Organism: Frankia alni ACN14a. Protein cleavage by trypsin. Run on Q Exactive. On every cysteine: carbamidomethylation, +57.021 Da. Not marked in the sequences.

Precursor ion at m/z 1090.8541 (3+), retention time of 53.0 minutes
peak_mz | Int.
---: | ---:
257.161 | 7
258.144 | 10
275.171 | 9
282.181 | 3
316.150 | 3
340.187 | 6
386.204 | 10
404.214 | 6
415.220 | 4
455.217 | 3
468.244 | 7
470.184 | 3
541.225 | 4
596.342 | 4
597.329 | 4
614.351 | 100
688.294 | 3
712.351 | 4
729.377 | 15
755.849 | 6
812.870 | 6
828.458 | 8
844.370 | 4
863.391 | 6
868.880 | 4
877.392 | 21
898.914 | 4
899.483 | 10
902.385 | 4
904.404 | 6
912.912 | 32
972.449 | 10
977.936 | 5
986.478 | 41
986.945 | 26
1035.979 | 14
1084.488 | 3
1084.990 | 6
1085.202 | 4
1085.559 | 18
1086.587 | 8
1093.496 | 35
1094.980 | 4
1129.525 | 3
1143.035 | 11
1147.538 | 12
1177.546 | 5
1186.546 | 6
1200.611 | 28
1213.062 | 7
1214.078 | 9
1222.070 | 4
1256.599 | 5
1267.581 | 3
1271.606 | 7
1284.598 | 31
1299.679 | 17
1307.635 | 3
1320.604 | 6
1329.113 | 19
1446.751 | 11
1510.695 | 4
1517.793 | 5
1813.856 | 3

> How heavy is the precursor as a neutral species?
Taking the proton mass 1.00728 off the m/z and then multiplying by 3 gives 3269.540 Da.

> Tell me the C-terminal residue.
Lysine, written K.

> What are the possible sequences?
VSLDENADFRHPENEAFVDVSAVDPLEQK (0.99)

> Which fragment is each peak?
* 257.161 = y2-H2O
* 258.144 = y2-NH3
* 275.171 = y2
* 282.181 = b3-H2O
* 316.150 = int(SLD)
* 340.187 = int(PLE)
* 386.204 = y3-H2O
* 404.214 = y3
* 415.220 = b4
* 455.217 = int(DPLE)
* 468.244 = int(PLEQ)
* 541.225 = int(PENEA)
* 596.342 = y5-H2O
* 597.329 = y5-NH3
* 614.351 = y5
* 688.294 = int(PENEAF)
* 712.351 = y6-NH3
* 729.377 = y6
* 755.849 = b13 2+
* 812.870 = b14 2+
* 844.370 = b8
* 868.880 = b15-NH3 2+
* 877.392 = b15 2+
* 899.483 = y8
* 904.404 = b16-NH3 2+
* 912.912 = b16 2+
* 977.936 = b17-NH3 2+
* 1035.979 = b18 2+
* 1084.488 = b19-H2O 2+
* 1084.990 = b19-NH3 2+
* 1093.496 = b19 2+
* 1129.525 = b10-H2O
* 1143.035 = b20 2+
* 1147.538 = b10
* 1177.546 = b21-H2O 2+
* 1186.546 = b21 2+
* 1200.611 = y11
* 1213.062 = b22-H2O 2+
* 1222.070 = b22 2+
* 1256.599 = a11
* 1267.581 = b11-NH3
* 1271.606 = b23 2+
* 1284.598 = b11
* 1299.679 = y12
* 1320.604 = b24-NH3 2+
* 1329.113 = b24 2+
* 1446.751 = y13
* 1510.695 = b13
* 1517.793 = y14

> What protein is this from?
Succinate--CoA ligase [ADP-forming] subunit beta (sucC, Q0RRK0), residues 225 to 253.

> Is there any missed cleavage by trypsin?
1 (after R10).